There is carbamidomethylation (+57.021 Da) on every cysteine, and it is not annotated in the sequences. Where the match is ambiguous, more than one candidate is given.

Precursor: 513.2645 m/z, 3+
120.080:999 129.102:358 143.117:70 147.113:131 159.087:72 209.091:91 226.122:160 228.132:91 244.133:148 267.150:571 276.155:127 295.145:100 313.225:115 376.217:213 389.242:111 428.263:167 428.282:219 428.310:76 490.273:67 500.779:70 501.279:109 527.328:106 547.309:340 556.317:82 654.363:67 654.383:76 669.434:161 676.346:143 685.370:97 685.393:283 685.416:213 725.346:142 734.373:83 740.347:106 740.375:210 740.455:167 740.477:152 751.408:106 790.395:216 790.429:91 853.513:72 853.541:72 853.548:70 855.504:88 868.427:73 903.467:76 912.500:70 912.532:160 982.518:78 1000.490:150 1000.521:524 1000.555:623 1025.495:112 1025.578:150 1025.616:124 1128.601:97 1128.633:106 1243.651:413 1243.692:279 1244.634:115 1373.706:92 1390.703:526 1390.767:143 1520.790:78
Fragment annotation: 147.11: y1, 276.16: y2, 389.24: y3, 547.31: y5, 676.35: y6, 790.40: y7, 903.47: y8, 1000.52: y9, 500.78: y9^2, 1128.63: y10, 1243.65: y11, 1390.70: y12, 295.15: b2, 129.10: y1-H2O, 982.52: y9-H2O, 1373.71: y12-NH3, 1244.63: b11-H2O, 267.15: a2, 120.08: imm(F)
Best candidate: FFDKPLNEGTLEK (90%)
Mods: none
Molecular formula: C71H108N16O22
Monoisotopic mass: 1536.7824 Da
Bonds covered: 11 of 12
Precursor neutral mass: 1536.772 Da

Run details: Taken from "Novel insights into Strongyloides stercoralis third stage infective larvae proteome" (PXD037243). The sample derives from Strongyloides stercoralis. Recorded for this sample: material: infective third-stage larvae (iL3); time: 3 days agar plate culture; extract: RapiGest SF in TEAB lysate, tryptic digest. The digesting enzyme was trypsin. Spectrometer: TripleTOF 5600.